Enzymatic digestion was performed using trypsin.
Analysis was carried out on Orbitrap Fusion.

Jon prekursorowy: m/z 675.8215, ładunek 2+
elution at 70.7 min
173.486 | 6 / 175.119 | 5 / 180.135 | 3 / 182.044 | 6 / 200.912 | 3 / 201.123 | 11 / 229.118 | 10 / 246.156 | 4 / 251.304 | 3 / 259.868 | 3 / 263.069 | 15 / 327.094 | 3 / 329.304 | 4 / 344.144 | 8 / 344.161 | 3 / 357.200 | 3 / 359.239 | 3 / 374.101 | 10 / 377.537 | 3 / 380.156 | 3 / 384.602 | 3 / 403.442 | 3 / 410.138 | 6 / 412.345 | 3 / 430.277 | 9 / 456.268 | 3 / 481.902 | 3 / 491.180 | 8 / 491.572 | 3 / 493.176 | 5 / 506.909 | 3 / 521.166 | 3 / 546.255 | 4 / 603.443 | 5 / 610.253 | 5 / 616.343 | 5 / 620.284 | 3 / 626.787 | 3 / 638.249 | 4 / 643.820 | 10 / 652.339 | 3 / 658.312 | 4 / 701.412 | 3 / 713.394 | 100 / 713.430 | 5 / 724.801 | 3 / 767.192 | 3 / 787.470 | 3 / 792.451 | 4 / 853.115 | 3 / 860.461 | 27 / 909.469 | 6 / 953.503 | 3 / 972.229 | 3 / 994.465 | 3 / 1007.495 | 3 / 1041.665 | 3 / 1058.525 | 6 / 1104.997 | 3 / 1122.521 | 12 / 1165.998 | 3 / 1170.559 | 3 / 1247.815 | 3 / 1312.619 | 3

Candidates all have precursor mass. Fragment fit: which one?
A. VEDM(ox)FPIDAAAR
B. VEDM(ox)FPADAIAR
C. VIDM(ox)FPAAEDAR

Option: B; peptide: VEDM(ox)FPADAIAR. b and y ion matches: 12 for A, 14 for B and 2 for C.

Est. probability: 99%
Peak labels: y1 175.119 | y2 246.156 | y3 359.239 | y4 430.277 | y6 616.343 | y7 713.394 | y7²⁺ 357.200 | y8 860.461 | y9 1007.495 | y10 1122.521 | b2 229.118 | b3 344.144 | b4 491.180 | b5 638.249 | y10-CH4SO 1058.525 | a2 201.123 | a5 610.253 | prec-CH4SO²⁺ 643.820 | internal-DM(ox) 263.069 | internal-DM(ox)F 410.138